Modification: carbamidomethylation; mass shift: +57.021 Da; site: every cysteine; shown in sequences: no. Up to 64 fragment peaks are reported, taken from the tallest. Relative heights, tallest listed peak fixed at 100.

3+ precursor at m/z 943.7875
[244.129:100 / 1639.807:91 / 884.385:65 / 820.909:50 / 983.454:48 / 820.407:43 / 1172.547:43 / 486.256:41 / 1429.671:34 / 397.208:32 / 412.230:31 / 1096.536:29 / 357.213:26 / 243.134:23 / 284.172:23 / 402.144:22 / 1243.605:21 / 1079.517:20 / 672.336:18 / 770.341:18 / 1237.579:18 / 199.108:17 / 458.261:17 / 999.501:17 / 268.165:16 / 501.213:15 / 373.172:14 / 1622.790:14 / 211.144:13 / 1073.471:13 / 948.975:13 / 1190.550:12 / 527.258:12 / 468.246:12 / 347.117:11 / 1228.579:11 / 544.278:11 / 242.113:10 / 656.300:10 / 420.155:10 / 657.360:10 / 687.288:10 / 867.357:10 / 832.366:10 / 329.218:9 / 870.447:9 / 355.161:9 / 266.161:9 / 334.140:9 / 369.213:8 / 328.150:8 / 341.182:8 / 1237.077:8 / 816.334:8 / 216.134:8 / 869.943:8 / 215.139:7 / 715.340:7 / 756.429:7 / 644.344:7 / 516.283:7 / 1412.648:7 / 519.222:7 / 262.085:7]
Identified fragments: y2 at 284.172, y4 at 412.230, y5 at 527.258, y6 at 656.300, y7 at 770.341, y8 at 884.385, y9 at 983.454, y10 at 1096.536, y11 at 1243.605, y13 at 1429.671, y13 2+ at 715.340, y15 at 1639.807, y15 2+ at 820.407, y16 2+ at 869.943, y18 2+ at 948.975, y19 2+ at 999.501, y20 2+ at 1079.517, y21 2+ at 1172.547, y22 2+ at 1237.077, b3 at 244.129, b4 at 357.213, b5 at 486.256, b6 at 672.336, b7 at 832.366, b11 at 1190.550, y2-H2O at 266.161, y8-NH3 at 867.357, y13-NH3 at 1412.648, y15-NH3 at 1622.790, b5-H2O at 468.246, b10-H2O at 1073.471, a3 at 216.134, a4 at 329.218, a5 at 458.261, a6 at 644.344, int(PI) at 211.144, int(LE-CO) at 215.139, int(LE) at 243.134, int(CT) at 262.085, int(PIG) at 268.165, int(GEF) at 334.140, int(WC) at 347.117, int(PIGE) at 397.208, int(CTGT) at 420.155, int(PIGEF) at 544.278, int(PIGEFL) at 657.360, y15 2+ 13C at 820.909, y16 2+ 13C at 870.447, y22 2+ 13C at 1237.579
Proposed peptide: SGVLEWCTGTVPIGEFLVNNEDGAHK
Posterior probability: 0.99
Not ruled out: none in contention
Mass error: -1.2 ppm; Intensity explained: 87%; Cleavages seen: 18 of 25; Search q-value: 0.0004; Organism: Homo sapiens; Precursor neutral mass: 2828.341 Da

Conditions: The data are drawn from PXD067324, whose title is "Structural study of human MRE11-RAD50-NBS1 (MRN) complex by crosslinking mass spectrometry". Organism of origin: Homo sapiens. Crosslinking mass spectrometry of purified recombinant human MRE11-RAD50-NBS1 (MRN) complex bound to DNA in the presence of ATM, to support cryo-EM structural models of DNA end sensing. One crosslinked gel sample was injected twice with two stepped collision energy settings. Experimental condition: material: purified recombinant MRN complex with ATM and DNA; strain: Expi293F (expression host); treatment: BS3 crosslinking with 80 bp dsDNA, ATP and ATM; extract: in-gel trypsin digest. Enzymatic digestion was performed using trypsin. Acquired on Orbitrap Exploris 480. These are deconvoluted peaks, so an ion of higher charge, the precursor included, can appear at its 1+ m/z.